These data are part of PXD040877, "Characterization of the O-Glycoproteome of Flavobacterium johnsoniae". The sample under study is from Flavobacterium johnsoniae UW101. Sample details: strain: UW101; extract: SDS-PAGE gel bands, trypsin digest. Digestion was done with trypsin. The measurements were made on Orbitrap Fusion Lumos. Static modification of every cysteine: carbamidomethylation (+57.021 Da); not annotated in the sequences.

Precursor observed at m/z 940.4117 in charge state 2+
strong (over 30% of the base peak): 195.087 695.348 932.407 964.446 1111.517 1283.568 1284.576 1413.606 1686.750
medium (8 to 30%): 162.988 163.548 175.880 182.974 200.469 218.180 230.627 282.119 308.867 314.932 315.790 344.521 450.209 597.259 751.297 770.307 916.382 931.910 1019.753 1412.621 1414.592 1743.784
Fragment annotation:
mz,ion
695.35,y6
964.45,y9 +PGD
1111.52,y10 +F
1283.57,y12 +GD
1412.62,y13 +E
195.09,b2 +HG
282.12,b3 +S
597.26,b6 +SVE
916.38,b9 +GDF
450.21,b5-H2O
751.30,b8-H2O
931.91,precursor-NH3++
932.41,precursor-NH3++ iso1
1284.58,y12 iso1
Proposed peptides: {"HGSSVEGDFPGDNSVGYR": "highly likely, 90%"}
Monoisotopic mass: 1878.8133 Da; Share of listed intensity explained: 65%; Organism: Flavobacterium johnsoniae; Precursor neutral mass: 1878.809 Da; Specificity: one end was not made by the enzyme